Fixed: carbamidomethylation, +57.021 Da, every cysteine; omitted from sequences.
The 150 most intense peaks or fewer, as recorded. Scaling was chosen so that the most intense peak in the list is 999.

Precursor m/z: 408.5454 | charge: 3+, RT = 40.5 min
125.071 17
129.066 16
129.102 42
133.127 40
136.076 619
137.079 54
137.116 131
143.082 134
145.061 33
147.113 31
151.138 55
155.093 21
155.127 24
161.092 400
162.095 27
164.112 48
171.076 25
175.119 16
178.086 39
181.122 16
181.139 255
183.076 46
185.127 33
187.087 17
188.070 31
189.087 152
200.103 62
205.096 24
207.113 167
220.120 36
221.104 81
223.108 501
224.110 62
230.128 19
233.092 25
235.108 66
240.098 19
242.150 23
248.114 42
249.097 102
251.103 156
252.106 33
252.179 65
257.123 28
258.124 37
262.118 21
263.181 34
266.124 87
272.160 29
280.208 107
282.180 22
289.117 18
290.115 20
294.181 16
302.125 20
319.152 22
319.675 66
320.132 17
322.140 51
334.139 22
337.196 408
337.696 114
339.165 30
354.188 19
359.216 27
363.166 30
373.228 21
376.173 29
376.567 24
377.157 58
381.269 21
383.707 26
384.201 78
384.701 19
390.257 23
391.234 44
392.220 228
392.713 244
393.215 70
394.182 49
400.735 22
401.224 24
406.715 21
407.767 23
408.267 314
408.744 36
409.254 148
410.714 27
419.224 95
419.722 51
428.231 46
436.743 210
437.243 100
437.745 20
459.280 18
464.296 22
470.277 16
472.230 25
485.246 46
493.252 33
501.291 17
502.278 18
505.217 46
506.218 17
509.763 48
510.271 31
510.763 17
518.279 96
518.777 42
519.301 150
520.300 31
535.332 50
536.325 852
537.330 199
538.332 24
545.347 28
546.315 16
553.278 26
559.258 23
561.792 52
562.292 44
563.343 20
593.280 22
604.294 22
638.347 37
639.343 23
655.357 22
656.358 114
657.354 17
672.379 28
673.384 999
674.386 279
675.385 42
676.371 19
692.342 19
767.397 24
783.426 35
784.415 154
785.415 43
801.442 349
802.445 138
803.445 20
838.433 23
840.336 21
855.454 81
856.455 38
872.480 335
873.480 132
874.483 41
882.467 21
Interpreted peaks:
181.139 → y1+
280.208 → y2+
536.325 → y4+
673.384 → y5+
337.196 → y5++
801.442 → y6+
401.224 → y6++
872.480 → y7+
436.743 → y7++
518.279 → y8++
561.792 → y9++
189.087 → b2+
164.112 → y1-NH3+
263.181 → y2-NH3+
390.257 → y3-H2O+
519.301 → y4-NH3+
656.358 → y5-NH3+
784.415 → y6-NH3+
392.713 → y6-NH3++
855.454 → y7-NH3+
428.231 → y7-NH3++
509.763 → y8-NH3++
553.278 → y9-NH3++
171.076 → b2-H2O+
334.139 → b3-H2O+
161.092 → a2+
200.103 → int(AQ)
207.113 → int(YA-CO)
223.108 → int(SY-CO)
233.092 → int(SY-H2O)
235.108 → int(YA)
251.103 → int(SY)
257.123 → int(QQ)
266.124 → int(QH)
322.140 → int(SYA)
363.166 → int(YAQ)
394.182 → int(QHQ)
493.252 → int(HQQV)
136.076 → immonium Y
137.079 → immonium Y 13C
162.095 → a2+ 13C
224.110 → int(SY-CO) 13C
252.106 → int(SY) 13C
337.696 → y5++ 13C
393.215 → y6-NH3++ 13C
437.243 → y7++ 13C
437.745 → y7++ 13C2
518.777 → y8++ 13C
520.300 → y4-NH3+ 13C
537.330 → y4+ 13C
538.332 → y4+ 13C2
562.292 → y9++ 13C
674.386 → y5+ 13C
675.385 → y5+ 13C2
785.415 → y6-NH3+ 13C
802.445 → y6+ 13C
803.445 → y6+ 13C2
856.455 → y7-NH3+ 13C
873.480 → y7+ 13C
874.483 → y7+ 13C2
Candidate: TSYAQHQQVR[Label:13C(6)] [0.99]
Theoretical neutral mass: 1222.6150 Da | Cleavages seen: 8 of 9 | Taxon: Homo sapiens | Observed mass: 1222.614 Da

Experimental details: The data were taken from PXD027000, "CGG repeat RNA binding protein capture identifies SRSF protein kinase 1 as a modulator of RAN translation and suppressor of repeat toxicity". Derived from Homo sapiens. Experimental condition: strain: HEK293T; material: cells; extract: FLAG pull-down of PP7-tagged RNA. Protein cleavage by trypsin. Acquisition: HCD on Orbitrap Fusion.